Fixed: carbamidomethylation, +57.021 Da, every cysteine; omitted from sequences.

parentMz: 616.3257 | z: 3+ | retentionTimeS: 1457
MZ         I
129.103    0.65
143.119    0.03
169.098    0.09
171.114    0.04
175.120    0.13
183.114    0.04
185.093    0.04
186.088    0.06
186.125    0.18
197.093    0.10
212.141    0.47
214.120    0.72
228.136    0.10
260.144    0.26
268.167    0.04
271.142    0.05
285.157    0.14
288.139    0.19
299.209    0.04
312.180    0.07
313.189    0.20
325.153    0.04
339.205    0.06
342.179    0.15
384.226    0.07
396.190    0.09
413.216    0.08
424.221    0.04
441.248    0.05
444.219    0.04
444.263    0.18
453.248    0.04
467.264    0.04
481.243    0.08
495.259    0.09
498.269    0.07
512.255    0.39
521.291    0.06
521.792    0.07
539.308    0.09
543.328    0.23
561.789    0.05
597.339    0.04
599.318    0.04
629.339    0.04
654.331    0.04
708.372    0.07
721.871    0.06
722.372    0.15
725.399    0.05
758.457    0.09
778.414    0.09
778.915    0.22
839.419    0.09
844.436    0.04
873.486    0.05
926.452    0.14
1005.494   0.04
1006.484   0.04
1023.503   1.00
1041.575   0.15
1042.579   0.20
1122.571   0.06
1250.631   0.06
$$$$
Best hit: VNVANVGAVPSGQDNIHR
Reliability: almost certain
PTMs: none | Chemical formula: C77H127N27O26 | Mass error: +5.8 ppm | Explained intensity: 53% | Cleavages seen: 13 of 17 | Source protein: AP-3 complex subunit beta-1 (AP3B1, O00203) | Position in protein: 1027-1044 | Taxon: Homo sapiens | Measured neutral mass: 1845.955 Da | Order taken from the database: V1-N2, G7-A8, G12-Q13, N15-I16
Labelled peaks:
143.119	VA-CO internal
171.114	VA internal
175.120	y1
185.093	PS internal
186.088	AN internal
186.125	a2
197.093	b2-NH3
214.120	b2
228.136	NI internal
268.167	AVP internal
271.142	NVG internal
285.157	NVA internal
312.180	y2
313.189	b3
342.179	ANVG internal
384.226	b4
481.243	b5-NH3
498.269	b5
512.255	y9++
539.308	y4
561.789	y10++
597.339	b6
654.331	y5
708.372	b8-NH3
725.399	b8
839.419	y7
926.452	y8
1005.494	y9-H2O
1006.484	y9-NH3
1023.503	y9
1122.571	y10
1250.631	y12

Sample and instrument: Sample source (organism): Homo sapiens. Recorded for this sample: clinical group: histologically normal; time: adult; material: monocytes; extract: basic reversed-phase peptide fractionation; method: basic reversed-phase fractionation, LTQ Orbitrap Velos; fraction: 04. Fragmentation was done with HCD.